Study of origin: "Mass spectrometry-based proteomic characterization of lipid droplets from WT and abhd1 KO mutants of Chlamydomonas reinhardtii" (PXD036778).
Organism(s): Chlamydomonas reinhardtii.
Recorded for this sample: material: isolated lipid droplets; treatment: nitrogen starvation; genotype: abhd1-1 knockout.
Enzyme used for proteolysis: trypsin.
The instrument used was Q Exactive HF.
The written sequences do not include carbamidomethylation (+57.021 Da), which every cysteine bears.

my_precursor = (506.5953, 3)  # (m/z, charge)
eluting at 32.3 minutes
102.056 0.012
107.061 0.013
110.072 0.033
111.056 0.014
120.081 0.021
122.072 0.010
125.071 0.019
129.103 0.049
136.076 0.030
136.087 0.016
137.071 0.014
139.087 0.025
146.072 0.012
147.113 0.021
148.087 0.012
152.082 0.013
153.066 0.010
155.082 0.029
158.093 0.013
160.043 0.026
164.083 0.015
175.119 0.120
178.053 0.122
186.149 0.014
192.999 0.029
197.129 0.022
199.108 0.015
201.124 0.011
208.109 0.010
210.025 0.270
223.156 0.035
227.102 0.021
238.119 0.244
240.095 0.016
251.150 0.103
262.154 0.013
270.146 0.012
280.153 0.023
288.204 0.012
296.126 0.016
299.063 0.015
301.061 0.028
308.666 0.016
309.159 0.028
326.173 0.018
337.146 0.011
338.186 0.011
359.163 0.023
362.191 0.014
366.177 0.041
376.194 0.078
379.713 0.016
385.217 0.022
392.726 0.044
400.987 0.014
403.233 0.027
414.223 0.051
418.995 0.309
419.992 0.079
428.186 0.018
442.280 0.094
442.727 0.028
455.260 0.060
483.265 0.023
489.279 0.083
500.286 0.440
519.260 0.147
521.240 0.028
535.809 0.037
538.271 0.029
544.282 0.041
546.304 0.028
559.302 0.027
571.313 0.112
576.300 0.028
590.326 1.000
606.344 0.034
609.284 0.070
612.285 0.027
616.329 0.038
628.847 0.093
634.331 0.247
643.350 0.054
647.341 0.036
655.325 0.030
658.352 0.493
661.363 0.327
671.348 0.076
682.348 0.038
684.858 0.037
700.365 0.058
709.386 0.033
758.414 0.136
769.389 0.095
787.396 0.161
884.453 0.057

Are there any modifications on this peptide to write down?
No reportable modification.

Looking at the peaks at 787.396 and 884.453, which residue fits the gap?
A gap of 97.057 fits proline (P), residue mass 97.053.

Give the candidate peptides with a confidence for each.
HLPAGTGPESAPVER
How sure: confident
Other candidates: none found

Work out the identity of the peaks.
102.056 (imm. E); 110.072 (imm. H); 158.093 (y1-17); 175.119 (y1); 223.156 (a2); 251.150 (b2); 280.153 (b6-18^2); 308.666 (b7-18^2); 326.173 (int PVE); 385.217 (y3-18); 403.233 (y3); 442.727 (y8^2); 500.286 (y4); 559.302 (b6-18); 634.331 (b7); 658.352 (y6); 682.348 (y14-17^2); 769.389 (y7-18); 787.396 (y7); 884.453 (y8)

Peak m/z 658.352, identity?
The peak at m/z 658.352 belongs to y6, i.e. the last 6 residues (SAPVER), charge 1+.